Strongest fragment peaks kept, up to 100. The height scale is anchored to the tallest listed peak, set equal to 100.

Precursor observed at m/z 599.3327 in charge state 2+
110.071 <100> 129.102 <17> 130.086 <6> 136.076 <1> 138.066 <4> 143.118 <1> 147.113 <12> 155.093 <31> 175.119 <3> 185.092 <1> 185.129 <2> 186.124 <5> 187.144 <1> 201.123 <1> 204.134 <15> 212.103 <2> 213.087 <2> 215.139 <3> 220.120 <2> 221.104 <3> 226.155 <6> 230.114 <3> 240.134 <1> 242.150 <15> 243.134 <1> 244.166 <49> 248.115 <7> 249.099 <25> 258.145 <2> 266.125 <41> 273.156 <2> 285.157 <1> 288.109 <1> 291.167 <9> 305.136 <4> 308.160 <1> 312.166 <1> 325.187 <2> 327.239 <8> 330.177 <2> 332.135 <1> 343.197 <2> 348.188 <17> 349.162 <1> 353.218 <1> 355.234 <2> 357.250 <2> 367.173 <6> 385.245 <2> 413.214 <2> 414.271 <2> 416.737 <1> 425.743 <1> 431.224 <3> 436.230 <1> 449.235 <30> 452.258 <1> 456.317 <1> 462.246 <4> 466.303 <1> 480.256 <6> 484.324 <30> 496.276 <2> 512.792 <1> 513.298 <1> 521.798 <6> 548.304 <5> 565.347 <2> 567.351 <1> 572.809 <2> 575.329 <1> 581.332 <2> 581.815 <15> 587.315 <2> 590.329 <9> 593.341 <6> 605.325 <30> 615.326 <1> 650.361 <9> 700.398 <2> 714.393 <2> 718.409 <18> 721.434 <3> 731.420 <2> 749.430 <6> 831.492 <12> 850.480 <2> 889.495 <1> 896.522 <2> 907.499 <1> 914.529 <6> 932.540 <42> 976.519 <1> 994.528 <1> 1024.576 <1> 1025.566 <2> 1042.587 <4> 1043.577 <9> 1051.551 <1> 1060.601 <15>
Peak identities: 147.113 = y1; 204.134 = y2; 291.167 = y3; 348.188 = y4; 449.235 = y5; 548.304 = y6; 605.325 = y7; 718.409 = y8; 831.492 = y9; 932.540 = y10; 1060.601 = y11; 266.125 = b2; 367.173 = b3; 480.256 = b4; 593.341 = b5; 650.361 = b6; 749.430 = b7; 850.480 = b8; 425.743 = b8++; 907.499 = b9; 994.528 = b10; 1051.551 = b11; 129.102 = y1-H2O; 130.086 = y1-NH3; 186.124 = y2-H2O; 273.156 = y3-H2O; 330.177 = y4-H2O; 431.224 = y5-H2O; 587.315 = y7-H2O; 700.398 = y8-H2O; 914.529 = y10-H2O; 1042.587 = y11-H2O; 1043.577 = y11-NH3; 521.798 = y11-H2O++; 248.115 = b2-H2O; 249.099 = b2-NH3; 349.162 = b3-H2O; 462.246 = b4-H2O; 575.329 = b5-H2O; 731.420 = b7-H2O; 416.737 = b8-H2O++; 889.495 = b9-H2O; 976.519 = b10-H2O; 452.258 = a4; 565.347 = a5; 721.434 = a7; 590.329 = prec-H2O++; 187.144 = TL-CO internal; 201.123 = VT internal; 212.103 = QT-H2O internal; 215.139 = TL internal; 230.114 = QT internal; 240.134 = GVT-H2O internal; 258.145 = GVT internal; 325.187 = QTL-H2O internal; 343.197 = QTL internal; 385.245 = TLLG internal; 110.071 = H immonium
Proposed peptide: HQTLLGVTGSGK [firm]
Calculated monoisotopic mass: 1196.6513 Da | Explained intensity: 71% | Backbone bonds with an ion: 11 of 11 | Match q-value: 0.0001 | Stretches of unproven order: none

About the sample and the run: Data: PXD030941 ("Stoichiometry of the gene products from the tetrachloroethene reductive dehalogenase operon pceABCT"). The sample originates from Dehalobacter restrictus. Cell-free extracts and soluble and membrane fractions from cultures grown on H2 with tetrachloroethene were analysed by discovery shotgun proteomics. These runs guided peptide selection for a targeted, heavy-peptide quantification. Digestion protease: trypsin. Fragmentation was carried out by HCD, with Orbitrap Exploris 480 as the instrument.